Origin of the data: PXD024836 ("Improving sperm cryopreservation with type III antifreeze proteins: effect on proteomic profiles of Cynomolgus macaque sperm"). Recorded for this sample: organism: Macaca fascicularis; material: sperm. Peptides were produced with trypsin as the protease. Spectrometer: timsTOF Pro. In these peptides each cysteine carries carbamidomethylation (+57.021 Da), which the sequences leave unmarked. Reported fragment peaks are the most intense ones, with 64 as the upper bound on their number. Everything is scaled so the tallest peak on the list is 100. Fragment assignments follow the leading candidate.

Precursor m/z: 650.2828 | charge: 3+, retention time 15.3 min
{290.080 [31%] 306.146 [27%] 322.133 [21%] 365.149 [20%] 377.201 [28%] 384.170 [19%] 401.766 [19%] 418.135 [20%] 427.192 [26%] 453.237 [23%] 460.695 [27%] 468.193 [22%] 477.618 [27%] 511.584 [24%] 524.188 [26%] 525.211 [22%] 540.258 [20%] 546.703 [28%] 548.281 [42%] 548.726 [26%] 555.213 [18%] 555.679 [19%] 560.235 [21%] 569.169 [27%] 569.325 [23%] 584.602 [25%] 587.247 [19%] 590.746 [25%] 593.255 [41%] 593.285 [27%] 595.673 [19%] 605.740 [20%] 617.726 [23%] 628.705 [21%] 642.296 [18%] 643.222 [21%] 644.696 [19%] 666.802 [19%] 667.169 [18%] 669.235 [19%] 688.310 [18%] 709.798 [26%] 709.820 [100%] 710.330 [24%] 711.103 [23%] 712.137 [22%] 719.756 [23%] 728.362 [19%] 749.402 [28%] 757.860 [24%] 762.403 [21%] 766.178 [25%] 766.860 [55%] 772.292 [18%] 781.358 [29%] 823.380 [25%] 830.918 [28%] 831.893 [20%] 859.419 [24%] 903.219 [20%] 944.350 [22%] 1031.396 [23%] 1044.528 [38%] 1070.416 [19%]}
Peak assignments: none
Candidate: no peptide assigned
Precursor neutral mass: 1947.827 Da